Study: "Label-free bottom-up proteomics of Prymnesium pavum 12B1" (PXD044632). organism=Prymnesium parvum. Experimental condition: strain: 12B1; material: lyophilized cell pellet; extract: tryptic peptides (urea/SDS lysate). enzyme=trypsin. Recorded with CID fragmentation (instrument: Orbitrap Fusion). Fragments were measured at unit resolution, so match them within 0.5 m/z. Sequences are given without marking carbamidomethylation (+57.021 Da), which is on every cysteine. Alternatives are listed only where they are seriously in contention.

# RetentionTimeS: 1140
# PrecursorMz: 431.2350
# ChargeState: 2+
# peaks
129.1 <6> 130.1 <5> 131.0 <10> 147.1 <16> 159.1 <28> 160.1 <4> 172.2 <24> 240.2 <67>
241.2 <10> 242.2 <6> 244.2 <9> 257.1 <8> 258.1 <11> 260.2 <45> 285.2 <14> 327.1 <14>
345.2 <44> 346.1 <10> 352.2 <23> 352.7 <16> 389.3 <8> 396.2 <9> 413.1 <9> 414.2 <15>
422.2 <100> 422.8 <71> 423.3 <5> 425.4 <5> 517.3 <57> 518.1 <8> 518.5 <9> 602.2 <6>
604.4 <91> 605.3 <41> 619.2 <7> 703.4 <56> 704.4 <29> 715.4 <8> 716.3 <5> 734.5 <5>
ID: GTVSGAEIK (confidence 0.99)
Modified residues: none
Formula: C36H64N10O14
Monoisotopic mass: 860.4603 Da
Explained intensity: 74%
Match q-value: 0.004
Protein: Calmodulin (AB1Y20_022751, A0AB34JJV4)
Protein's organism: Prymnesium parvum
Order not shown by the fragments: G1-T2, G5-A6
Interpreted peaks: 422.2 -> prec-H2O^2; 604.4 -> y6; 240.2 -> b3-H2O; 517.3 -> y5; 703.4 -> y7; 260.2 -> y2; 345.2 -> b4; 605.3 -> y6+i; 704.4 -> y7+i; 159.1 -> b2; 352.2 -> y7^2; 147.1 -> y1; 327.1 -> b4-H2O; 258.1 -> b3; 131.0 -> a2; 715.4 -> b8; 518.1 -> y5+i; 389.3 -> y3; 602.2 -> b7; 129.1 -> y1-H2O; 716.3 -> b8+i